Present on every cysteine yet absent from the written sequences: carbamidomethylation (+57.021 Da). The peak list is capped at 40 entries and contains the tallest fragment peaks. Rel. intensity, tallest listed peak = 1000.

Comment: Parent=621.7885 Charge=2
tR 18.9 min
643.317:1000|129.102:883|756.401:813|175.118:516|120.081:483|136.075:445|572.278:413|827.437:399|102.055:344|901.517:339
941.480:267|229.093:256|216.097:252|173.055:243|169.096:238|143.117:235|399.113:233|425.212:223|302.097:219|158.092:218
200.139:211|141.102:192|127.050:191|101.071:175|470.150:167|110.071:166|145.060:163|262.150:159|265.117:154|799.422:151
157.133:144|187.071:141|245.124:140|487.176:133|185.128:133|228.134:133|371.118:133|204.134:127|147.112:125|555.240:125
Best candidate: N[Deamidated]GENALAFYSR
ID confidence: 0.95
Modifications: deamidation on N1
Theoretical neutral mass: 1241.5677 Da
Explained intensity: 63%
Bond coverage: 9 of 10
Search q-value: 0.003
Interpreted peaks: 102.055 = imm(E), 120.081 = imm(F), 136.075 = imm(Y), 145.060 = a2, 157.133 = internal-AL-CO, 158.092 = y1-NH3, 173.055 = b2, 175.118 = y1, 185.128 = internal-AL, 187.071 = internal-GE, 245.124 = y2-NH3, 262.150 = y2, 302.097 = b3, 399.113 = b4-NH3, 425.212 = y3, 470.150 = b5-NH3, 487.176 = b5, 572.278 = y4, 643.317 = y5, 756.401 = y6, 827.437 = y7, 941.480 = y8

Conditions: Digestion enzyme: trypsin. MS instrument: Q Exactive HF | fragmentation: HCD.